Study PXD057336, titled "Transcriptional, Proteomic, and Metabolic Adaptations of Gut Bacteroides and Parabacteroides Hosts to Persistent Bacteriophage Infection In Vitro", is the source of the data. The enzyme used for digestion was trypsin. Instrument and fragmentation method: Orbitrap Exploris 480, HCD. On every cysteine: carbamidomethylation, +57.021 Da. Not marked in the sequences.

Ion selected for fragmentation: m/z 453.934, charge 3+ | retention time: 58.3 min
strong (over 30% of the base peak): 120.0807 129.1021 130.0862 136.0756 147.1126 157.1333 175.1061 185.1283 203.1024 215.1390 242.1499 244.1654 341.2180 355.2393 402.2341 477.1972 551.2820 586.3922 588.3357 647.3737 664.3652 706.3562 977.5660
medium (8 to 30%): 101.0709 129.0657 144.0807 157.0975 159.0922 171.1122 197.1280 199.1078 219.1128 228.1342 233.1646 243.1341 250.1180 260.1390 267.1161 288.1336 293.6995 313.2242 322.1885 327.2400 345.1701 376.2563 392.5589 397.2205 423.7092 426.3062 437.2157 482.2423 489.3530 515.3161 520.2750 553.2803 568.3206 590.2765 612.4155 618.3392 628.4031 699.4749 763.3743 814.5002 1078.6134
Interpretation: LAPTYDLPLTKK [99%]
Mods: none
Theoretical neutral mass: 1358.7810 Da
Share of listed intensity explained: 31%
Cleavages seen: 8 of 11
Ions assigned:
129.1021  y(1)-18
130.0862  y(1)-17
136.0756  imm Y
147.1126  y(1)
157.1333  a(2)
185.1283  b(2)
293.6995  y(5)(2+)
376.2563  y(3)
392.5589  y(10)(3+)
477.1972  internal-PTYD
586.3922  y(5)
588.3357  y(10)(2+)
699.4749  y(6)
814.5002  y(7)
977.5660  y(8)
1078.6134  y(9)